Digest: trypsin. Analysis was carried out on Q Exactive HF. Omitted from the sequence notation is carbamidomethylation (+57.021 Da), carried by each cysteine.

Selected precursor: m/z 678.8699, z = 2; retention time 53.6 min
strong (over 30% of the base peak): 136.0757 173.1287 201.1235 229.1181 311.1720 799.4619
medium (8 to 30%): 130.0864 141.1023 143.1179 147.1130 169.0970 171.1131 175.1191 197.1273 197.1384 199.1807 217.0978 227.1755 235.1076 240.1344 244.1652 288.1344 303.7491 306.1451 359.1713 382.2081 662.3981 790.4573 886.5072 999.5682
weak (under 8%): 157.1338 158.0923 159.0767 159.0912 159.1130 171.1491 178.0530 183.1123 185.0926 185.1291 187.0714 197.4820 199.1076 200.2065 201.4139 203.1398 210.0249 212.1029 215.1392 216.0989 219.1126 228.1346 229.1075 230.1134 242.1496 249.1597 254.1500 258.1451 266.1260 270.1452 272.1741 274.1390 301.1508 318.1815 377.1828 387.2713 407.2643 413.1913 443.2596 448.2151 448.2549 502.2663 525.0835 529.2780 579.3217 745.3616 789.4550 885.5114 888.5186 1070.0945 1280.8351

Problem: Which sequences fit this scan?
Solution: {"DLESLHQFVLR": "98%"}

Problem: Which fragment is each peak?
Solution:
mz,ion
175.12,y1
387.27,y3
662.40,y5
799.46,y6
999.57,y8
229.12,b2
158.09,y1-17
201.12,a2
413.19,HQF internal